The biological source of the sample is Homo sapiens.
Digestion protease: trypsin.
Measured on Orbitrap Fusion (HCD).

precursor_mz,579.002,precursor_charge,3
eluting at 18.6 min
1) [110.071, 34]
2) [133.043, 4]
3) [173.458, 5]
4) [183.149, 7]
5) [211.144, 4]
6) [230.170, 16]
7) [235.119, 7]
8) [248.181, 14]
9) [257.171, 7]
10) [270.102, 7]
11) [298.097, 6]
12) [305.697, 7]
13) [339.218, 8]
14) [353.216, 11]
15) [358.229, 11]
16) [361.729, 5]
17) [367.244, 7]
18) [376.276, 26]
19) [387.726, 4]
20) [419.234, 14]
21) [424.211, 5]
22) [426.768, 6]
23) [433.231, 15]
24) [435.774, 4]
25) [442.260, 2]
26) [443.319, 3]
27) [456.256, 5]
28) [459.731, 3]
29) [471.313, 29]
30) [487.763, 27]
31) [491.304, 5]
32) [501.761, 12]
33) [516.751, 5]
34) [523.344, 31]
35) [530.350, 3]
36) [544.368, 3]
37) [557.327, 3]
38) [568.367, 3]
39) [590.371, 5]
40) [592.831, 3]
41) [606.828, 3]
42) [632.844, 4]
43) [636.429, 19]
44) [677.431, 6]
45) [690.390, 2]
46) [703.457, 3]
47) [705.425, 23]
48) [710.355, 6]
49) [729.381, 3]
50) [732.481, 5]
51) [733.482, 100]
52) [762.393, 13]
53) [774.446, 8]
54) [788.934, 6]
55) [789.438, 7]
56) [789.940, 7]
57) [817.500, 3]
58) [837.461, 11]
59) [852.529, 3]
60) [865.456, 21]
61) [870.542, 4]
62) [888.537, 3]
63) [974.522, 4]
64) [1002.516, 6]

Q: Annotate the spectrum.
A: y1 = 376.276; y2 = 523.344; y3 = 636.429; y4 = 733.482; y4²⁺ = 367.244; y5 = 870.542; y5²⁺ = 435.774; y8²⁺ = 632.844; b1 = 358.229; b2 = 471.313; b3 = 568.367; b4 = 705.425; b4²⁺ = 353.216; b5 = 865.456; b5²⁺ = 433.231; b6 = 1002.516; b6²⁺ = 501.761; b8²⁺ = 606.828; a2 = 443.319; a4 = 677.431; a5 = 837.461; a6 = 974.522; int LP-CO = 183.149; int LP = 211.144; int PH = 235.119; int HC(cam)-CO = 270.102; int HC(cam) = 298.097; H immonium = 110.071; C(cam) immonium = 133.043; tag ion = 230.170

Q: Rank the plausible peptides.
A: (tmt)-QLPHC(cam)HPLFK(tmt) (confidence 99%)

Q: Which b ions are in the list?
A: b1, b2, b3, b4, b5, b6 and b8.